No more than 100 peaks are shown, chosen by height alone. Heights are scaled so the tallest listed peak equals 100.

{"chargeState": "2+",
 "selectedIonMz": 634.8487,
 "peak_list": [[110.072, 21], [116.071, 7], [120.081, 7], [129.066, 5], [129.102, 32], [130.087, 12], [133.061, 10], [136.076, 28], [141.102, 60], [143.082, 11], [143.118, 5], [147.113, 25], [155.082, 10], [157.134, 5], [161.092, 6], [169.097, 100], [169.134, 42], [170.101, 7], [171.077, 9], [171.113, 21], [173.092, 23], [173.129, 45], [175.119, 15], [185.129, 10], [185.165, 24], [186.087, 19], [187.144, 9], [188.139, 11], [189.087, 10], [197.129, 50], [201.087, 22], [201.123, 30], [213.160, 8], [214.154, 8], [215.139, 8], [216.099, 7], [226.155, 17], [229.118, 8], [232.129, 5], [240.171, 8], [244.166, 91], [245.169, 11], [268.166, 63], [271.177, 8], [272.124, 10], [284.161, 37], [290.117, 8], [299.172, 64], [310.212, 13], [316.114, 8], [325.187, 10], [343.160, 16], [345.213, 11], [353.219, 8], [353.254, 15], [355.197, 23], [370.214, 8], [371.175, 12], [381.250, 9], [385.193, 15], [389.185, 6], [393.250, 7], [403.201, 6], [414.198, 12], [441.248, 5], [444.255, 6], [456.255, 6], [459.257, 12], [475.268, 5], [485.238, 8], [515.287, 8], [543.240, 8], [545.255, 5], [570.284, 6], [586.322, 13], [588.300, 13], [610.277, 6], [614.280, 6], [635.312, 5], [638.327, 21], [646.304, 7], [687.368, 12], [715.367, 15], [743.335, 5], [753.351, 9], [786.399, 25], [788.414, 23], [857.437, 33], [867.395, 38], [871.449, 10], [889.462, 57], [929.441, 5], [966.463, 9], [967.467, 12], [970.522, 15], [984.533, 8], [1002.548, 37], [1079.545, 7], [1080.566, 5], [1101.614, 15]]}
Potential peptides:
- LGQLAAEAAAEPK, 0.50
- IGQLAAEAAAEPK, 0.45
Measured neutral mass: 1267.683 Da
Fragment ions (first sequence): 244.166 = y2+, 299.172 = b3+, 857.437 = y9+, 129.102 = y1-H2O+, 147.113 = y1+, 786.399 = y8+, 355.197 = y3-H2O+, 171.113 = b2+, 226.155 = y2-H2O+, 343.160 = internal-AAEA, 385.193 = y8-NH3++, 970.522 = y10+, 715.367 = y7+, 586.322 = y6+, 130.087 = y1-NH3+, 245.169 = y2+ iso1, 272.124 = internal-AAE, 271.177 = a3+, 515.287 = y5+, 143.118 = a2+, 1080.566 = y11-H2O+

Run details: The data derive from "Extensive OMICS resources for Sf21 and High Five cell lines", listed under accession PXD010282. Species in the dataset: Spodoptera frugiperda and Trichoplusia ni. Conditions of this sample: strain: Sf21; material: cells; extract: tryptic peptides, high pH reversed-phase prefractionated; method: MaxQuant Andromeda peak list, HCD FTMS. Proteins were digested with trypsin. These are deconvoluted peaks, so an ion of higher charge, the precursor included, can appear at its 1+ m/z.